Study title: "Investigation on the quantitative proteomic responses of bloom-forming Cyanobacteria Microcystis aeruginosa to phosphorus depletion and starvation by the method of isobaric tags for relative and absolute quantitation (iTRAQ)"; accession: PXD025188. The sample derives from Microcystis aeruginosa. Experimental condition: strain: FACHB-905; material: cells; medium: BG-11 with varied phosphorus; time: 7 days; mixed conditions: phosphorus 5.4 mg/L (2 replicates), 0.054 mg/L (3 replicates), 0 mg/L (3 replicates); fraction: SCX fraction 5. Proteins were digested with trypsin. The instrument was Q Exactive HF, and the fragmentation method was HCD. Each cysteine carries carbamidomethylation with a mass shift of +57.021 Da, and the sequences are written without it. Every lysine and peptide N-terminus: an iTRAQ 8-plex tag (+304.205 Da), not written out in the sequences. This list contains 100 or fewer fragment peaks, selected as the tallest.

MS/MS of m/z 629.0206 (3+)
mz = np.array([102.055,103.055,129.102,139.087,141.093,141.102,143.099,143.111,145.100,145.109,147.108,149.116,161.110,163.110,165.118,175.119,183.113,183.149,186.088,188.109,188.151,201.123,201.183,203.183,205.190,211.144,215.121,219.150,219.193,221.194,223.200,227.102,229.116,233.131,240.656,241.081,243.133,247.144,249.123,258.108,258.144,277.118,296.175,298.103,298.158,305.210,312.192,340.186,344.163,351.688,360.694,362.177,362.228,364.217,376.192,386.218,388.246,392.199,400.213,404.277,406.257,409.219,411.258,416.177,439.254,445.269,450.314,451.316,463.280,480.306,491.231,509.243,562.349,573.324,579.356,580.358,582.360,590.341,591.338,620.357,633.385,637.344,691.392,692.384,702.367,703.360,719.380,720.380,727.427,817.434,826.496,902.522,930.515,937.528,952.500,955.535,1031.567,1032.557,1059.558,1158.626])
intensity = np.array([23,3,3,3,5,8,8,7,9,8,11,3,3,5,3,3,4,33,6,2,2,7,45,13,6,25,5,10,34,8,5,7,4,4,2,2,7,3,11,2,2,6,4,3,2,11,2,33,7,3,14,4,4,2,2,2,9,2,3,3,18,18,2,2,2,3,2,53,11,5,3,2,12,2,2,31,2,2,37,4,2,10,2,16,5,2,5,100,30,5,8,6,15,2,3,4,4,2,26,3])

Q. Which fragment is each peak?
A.
- 451.32: y1 +K
- 580.36: y2 +E
- 727.43: y3 +F
- 364.22: y3++
- 826.50: y4 +V
- 955.54: y5 +E
- 406.26: b1 +T
- 463.28: b2 +G
- 591.34: b3 +Q
- 720.38: b4 +E
- 817.43: b5 +P
- 930.52: b6 +L
- 1059.56: b7 +E
- 1158.63: b8 +V
- 562.35: y2-H2O
- 937.53: y5-H2O
- 445.27: b2-H2O
- 573.32: b3-H2O
- 702.37: b4-H2O
- 703.36: b4-NH3
- 692.38: a4
- 902.52: a6
- 1031.57: a7
- 340.19: internal EPL
- 439.25: internal PLEV
- 102.06: imm E
- 305.21: intact tag

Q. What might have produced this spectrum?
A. TGQEPLEVFEK (very strong, 99%)

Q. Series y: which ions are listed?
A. y1, y2, y3, y4 and y5.